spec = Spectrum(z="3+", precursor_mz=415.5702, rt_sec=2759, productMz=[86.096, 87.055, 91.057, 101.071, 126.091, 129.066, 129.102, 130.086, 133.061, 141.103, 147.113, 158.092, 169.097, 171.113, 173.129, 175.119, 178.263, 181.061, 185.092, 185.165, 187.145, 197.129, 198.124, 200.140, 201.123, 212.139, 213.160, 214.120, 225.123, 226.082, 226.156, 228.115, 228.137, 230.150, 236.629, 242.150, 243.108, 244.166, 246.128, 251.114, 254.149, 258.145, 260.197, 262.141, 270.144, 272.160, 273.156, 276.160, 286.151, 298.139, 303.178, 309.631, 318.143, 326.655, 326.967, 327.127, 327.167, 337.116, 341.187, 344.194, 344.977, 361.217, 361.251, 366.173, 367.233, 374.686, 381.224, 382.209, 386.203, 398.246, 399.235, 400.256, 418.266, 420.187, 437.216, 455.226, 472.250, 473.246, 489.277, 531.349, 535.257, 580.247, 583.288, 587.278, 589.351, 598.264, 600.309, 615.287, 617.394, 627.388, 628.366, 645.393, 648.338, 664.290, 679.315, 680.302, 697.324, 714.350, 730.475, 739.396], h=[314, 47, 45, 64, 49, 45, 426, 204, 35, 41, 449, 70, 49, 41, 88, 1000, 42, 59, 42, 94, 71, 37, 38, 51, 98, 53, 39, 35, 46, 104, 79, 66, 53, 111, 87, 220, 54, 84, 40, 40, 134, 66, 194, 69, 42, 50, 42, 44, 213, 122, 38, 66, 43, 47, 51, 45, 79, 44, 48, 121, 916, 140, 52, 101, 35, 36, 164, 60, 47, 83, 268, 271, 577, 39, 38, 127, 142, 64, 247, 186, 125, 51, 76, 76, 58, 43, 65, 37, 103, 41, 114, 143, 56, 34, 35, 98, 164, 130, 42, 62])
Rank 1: KTNQQNLGTIK
Estimated probability: 99%
Chemical formula: C52H93N17O18 | Explained intensity: 40% | Measured neutral mass: 1243.689 Da | Residues the ladder does not order: K1-T2, G8-T9
Peak assignments:
ion	m/z
y1+	147.113
y2+	260.197
y4+	418.266
y5+	531.349
y6+	645.393
b2+	230.150
b3+	344.194
b4+	472.250
b4++	236.629
b5+	600.309
b6+	714.350
y1-H2O+	129.102
y1-NH3+	130.086
y4-H2O+	400.256
y4-NH3++	201.123
y6-H2O+	627.388
y6-NH3+	628.366
b2-H2O+	212.139
b3-NH3+	327.167
b4-NH3+	455.226
b4-NH3++	228.115
b5-NH3+	583.288
b6-NH3+	697.324
internal LGT-H2O	254.149
internal LGT	272.160
internal NLGT	386.203
imm L/I	86.096
imm N	87.055
imm Q	101.071

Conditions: Conditions of this sample: organism: Saccharomyces cerevisiae. The proteins were cleaved with trypsin. Fragmentation mode: HCD.